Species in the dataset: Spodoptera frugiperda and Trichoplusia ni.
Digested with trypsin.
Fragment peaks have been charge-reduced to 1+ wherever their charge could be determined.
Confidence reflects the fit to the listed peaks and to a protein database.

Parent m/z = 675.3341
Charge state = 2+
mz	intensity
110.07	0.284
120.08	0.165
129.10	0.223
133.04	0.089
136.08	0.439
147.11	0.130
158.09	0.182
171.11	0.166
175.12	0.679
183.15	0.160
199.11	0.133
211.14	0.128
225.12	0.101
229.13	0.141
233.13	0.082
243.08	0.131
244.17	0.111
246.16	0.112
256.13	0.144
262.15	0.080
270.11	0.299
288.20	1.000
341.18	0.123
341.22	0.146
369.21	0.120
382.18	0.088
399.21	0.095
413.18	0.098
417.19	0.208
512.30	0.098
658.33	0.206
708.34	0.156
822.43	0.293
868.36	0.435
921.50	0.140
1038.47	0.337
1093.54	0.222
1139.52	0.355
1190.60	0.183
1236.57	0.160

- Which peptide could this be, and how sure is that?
  LPTGIC[+57.0215]SSMDIR (very strong)

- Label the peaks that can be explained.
  175.12: y1, 288.20: y2, 708.34: y6, 868.36: y7, 1038.47: y9, 1139.52: y10, 1236.57: y11, 211.14: b2, 369.21: b4, 158.09: y1-NH3, 183.15: a2, 341.22: a4, 171.11: internal GI, 199.11: internal PT, 256.13: internal PTG, 133.04: immonium C(cam)

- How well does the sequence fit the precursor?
  A theoretical m/z of 675.3312 puts the error at +4.2 ppm.